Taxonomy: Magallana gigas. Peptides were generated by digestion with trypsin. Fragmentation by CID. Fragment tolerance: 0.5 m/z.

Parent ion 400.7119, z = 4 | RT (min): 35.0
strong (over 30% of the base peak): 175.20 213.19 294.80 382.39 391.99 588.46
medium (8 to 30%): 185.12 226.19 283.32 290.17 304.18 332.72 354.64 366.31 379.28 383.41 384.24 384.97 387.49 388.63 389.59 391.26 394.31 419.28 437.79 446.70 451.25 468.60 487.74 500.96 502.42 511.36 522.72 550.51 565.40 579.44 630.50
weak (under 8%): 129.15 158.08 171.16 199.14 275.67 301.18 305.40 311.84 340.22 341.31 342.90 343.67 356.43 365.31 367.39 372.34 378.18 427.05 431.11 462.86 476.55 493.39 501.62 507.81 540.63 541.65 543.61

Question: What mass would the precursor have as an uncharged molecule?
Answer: 1598.818 Da, where the mass equals 4 times (m/z − 1.00728).

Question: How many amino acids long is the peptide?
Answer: Residues: 13.

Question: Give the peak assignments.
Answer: 565.40 (y5+) | 283.32 (y5++) | 332.72 (y6++ +V) | 382.39 (y7++ +V) | 446.70 (y8++ +E) | 511.36 (y9++ +E) | 304.18 (b2+ +RF) | 451.25 (b3+ +F) | 226.19 (b3++) | 579.44 (b4+ +Q) | 419.28 (b6++ +EE)

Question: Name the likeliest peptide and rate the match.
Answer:
1. RFFQEEVVPPHSK (0.99)

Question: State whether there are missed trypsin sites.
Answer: Missed cleavages: 1; C-terminal to R1.

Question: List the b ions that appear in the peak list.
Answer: b2, b3, b4 and b6.

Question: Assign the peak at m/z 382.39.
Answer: The peak at m/z 382.39 belongs to y7++, i.e. the last 7 residues (VVPPHSK), charge 2+.

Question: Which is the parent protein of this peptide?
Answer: Long-chain specific acyl-CoA dehydrogenase, mitochondrial (CGI_10028471, K1RDF6), residues 100 to 112; the same sequence is also encoded elsewhere (other genes: 2).